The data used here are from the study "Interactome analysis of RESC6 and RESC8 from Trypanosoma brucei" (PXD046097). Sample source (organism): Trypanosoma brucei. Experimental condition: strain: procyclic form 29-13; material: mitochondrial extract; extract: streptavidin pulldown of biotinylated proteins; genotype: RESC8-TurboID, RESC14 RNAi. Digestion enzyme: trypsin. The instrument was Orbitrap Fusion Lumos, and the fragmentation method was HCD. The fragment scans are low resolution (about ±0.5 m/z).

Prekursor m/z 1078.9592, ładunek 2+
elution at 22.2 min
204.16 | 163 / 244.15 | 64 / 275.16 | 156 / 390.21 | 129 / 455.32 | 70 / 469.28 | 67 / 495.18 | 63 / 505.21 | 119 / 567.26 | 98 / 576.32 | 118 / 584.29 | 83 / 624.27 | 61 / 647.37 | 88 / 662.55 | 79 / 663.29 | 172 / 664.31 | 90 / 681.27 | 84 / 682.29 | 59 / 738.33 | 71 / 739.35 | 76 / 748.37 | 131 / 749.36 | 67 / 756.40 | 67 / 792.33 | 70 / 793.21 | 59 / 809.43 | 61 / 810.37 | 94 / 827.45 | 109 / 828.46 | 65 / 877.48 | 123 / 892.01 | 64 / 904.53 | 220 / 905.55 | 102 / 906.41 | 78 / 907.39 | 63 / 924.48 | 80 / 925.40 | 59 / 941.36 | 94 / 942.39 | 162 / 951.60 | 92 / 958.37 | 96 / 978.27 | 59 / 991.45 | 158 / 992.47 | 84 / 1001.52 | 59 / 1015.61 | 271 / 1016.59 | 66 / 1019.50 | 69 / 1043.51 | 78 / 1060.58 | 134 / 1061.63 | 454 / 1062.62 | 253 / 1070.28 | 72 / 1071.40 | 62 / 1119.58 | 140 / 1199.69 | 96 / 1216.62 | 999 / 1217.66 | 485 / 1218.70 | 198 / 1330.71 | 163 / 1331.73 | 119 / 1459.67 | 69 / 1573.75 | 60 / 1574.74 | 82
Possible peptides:
1) ADGPENNENPGANETAADDGAK - 0.99
Modifications: none | Formula: C84H129N27O40 | Share of listed intensity explained: 52% | Bonds covered: 15 of 21 | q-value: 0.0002 | Residues whose order the peaks leave open: D2-G3, P4-N6, G11-A12, G20-K22
Annotation: 244.15: b3, 275.16: y3, 390.21: y4, 505.21: y5, 567.26: b6-NH3, 576.32: y6, 584.29: b6, 647.37: y7, 681.27: b7-NH3, 748.37: y8, 749.36: y8 M+1, 809.43: b8-H2O, 810.37: b8-NH3, 827.45: b8, 828.46: b8 M+1, 877.48: y9, 924.48: b9-NH3, 925.40: b9-NH3 M+1, 941.36: b9, 991.45: y10, 992.47: y10 M+1, 1043.51: y21++, 1119.58: y12, 1216.62: y13, 1217.66: y13 M+1, 1330.71: y14, 1331.73: y14 M+1, 1459.67: y15, 1573.75: y16